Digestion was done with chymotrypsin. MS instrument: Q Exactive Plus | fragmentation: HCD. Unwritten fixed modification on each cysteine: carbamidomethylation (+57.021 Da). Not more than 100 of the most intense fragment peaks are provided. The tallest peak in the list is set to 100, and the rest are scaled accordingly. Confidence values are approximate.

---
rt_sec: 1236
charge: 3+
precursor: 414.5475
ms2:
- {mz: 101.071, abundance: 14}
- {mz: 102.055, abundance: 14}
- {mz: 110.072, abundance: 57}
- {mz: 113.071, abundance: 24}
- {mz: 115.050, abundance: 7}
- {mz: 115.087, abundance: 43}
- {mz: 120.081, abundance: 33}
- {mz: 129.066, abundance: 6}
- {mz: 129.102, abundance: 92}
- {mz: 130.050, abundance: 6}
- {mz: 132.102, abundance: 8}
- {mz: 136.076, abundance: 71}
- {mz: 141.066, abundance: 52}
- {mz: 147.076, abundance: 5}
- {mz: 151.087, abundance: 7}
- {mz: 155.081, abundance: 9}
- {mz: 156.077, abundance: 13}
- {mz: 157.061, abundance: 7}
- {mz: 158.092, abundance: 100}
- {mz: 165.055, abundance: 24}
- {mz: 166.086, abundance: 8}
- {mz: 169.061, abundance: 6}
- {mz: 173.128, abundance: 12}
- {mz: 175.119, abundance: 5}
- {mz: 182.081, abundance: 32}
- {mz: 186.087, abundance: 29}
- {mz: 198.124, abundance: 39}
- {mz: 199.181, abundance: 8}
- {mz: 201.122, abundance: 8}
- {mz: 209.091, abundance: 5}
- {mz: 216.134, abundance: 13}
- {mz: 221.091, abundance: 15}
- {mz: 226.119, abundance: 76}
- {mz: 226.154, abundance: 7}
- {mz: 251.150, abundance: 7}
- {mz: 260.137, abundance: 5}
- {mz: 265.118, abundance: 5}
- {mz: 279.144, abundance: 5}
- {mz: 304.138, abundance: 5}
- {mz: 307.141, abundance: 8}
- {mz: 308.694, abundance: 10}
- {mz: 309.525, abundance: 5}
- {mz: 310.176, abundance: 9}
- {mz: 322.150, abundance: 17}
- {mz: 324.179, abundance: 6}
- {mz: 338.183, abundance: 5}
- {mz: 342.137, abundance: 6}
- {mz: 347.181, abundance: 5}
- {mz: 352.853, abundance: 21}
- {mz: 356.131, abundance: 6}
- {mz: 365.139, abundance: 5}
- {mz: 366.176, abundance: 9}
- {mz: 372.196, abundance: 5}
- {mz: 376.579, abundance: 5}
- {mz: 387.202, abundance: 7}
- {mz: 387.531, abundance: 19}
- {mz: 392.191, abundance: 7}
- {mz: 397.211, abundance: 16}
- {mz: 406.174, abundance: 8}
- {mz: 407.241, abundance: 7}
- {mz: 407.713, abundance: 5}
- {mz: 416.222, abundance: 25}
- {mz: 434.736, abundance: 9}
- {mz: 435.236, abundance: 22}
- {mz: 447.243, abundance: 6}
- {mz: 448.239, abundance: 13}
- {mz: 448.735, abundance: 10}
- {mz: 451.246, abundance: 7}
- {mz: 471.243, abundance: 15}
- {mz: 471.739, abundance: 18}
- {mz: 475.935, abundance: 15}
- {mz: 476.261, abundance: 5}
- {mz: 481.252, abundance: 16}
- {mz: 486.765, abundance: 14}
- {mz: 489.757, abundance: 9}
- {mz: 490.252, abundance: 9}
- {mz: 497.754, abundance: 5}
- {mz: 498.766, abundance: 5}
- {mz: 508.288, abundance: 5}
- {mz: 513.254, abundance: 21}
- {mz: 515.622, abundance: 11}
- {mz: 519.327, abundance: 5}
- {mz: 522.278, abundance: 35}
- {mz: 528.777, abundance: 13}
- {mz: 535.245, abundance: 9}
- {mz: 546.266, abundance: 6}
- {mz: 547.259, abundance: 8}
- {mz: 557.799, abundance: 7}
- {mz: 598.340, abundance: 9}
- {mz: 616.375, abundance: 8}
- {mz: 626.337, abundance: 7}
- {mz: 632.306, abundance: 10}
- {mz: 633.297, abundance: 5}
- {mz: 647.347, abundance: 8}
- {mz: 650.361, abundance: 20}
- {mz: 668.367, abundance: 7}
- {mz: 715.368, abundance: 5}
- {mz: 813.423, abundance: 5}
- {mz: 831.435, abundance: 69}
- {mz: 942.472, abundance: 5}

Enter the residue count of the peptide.
The peptide is 11 residues long.

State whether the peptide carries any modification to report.
Negative.

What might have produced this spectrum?
#1 NAPQPSHISKY [0.99]

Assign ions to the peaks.
101.071: immonium Q, 110.072: immonium H, 136.076: immonium Y, 147.076: y2-NH3++, 158.092: a2, 169.061: b2-NH3, 182.081: y1, 186.087: b2, 304.138: int(PSH-H2O), 310.176: y2, 322.150: int(PSH), 324.179: y5++, 338.183: int(SHI), 352.853: y9+++, 397.211: y3, 416.222: y7++, 435.236: int(PSHI), 471.243: y8-H2O++, 471.739: y8-NH3++, 528.777: y9++, 547.259: int(PQPSH), 647.347: y5, 650.361: int(PSHISK), 813.423: y7-H2O, 831.435: y7, 942.472: y8-NH3